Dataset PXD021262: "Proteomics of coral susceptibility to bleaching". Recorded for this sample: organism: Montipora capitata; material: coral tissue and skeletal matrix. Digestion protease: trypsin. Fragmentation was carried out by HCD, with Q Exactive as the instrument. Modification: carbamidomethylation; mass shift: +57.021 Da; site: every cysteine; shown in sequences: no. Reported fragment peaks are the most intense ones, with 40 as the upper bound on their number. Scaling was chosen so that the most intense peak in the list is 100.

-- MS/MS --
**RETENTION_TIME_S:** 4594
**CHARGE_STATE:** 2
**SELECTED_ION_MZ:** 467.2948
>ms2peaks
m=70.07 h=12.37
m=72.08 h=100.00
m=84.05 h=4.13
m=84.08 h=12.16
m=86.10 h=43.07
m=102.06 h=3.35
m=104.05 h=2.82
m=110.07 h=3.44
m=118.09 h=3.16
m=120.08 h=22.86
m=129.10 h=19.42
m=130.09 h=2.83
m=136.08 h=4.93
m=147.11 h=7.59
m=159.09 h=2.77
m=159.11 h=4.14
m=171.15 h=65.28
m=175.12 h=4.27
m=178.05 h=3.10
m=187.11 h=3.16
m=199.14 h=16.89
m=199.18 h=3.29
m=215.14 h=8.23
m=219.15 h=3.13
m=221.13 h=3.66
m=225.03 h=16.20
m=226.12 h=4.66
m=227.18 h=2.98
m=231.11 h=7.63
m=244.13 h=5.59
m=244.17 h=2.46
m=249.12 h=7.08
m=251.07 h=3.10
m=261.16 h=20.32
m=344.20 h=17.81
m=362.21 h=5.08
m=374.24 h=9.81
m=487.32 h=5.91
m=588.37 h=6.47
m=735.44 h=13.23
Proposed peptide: VVFTLLNK
Assignment confidence: firm
Formula: C45H76N10O11
Precursor neutral mass: 932.575 Da
Peak assignments: 72.08 immonium V, 84.08 immonium K-NH3, 86.10 immonium L/I, 120.08 immonium F, 129.10 y1-H2O, 130.09 y1-NH3, 147.11 y1, 171.15 a2, 199.14 b2, 199.18 int LL-CO, 215.14 int TL, 221.13 int FT-CO, 227.18 int LL, 231.11 int FT-H2O, 244.13 y2-NH3, 244.17 y4++, 249.12 int FT, 261.16 y2, 344.20 int FTL-H2O, 362.21 int FTL, 374.24 y3, 487.32 y4, 588.37 y5, 735.44 y6